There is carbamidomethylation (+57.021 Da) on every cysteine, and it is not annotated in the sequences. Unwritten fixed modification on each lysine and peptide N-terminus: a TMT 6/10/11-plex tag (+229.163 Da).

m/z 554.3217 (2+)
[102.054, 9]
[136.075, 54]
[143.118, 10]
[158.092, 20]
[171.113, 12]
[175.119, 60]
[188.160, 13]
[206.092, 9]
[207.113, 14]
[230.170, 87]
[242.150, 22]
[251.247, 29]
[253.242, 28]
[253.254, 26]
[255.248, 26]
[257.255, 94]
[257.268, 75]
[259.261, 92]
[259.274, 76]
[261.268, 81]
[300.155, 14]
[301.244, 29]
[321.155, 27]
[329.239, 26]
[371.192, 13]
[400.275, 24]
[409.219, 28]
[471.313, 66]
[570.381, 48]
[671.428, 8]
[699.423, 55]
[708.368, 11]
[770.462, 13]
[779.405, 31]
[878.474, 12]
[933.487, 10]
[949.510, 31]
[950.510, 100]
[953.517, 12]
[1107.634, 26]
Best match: VAAVEAYR - 0.99
Mods: only the fixed ones; Theoretical neutral mass: 1106.6287 Da; Precursor mass error: +0.1 ppm; Source protein: Vitellogenin domain-containing protein (MGAL_10B068583, A0A8B6DJL7); Neutral mass: 1106.629 Da; Order not shown by the fragments: none
Matched peaks: 175.119 (y1) | 409.219 (y3) | 708.368 (y6) | 779.405 (y7) | 329.239 (b1) | 400.275 (b2) | 471.313 (b3) | 570.381 (b4) | 699.423 (b5) | 770.462 (b6) | 158.092 (y1-NH3) | 321.155 (y2-NH3) | 301.244 (a1) | 671.428 (a5) | 1107.634 (precursor) | 242.150 (internal AAV) | 300.155 (internal AVE) | 371.192 (internal AAVE) | 102.054 (E immonium) | 136.075 (Y immonium) | 230.170 (intact tag)

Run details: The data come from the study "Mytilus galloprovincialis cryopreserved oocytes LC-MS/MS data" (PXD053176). This one is from Mytilus galloprovincialis. Conditions of this sample: material: oocytes; multiplexed conditions: seawater control, DMSO 1.5 M, ethylene glycol 1.5 M, each cryoprotectant with flash freezing or monitored slow freezing; fraction: 3. The enzyme used for digestion was trypsin. Acquisition was done on LTQ Orbitrap Elite.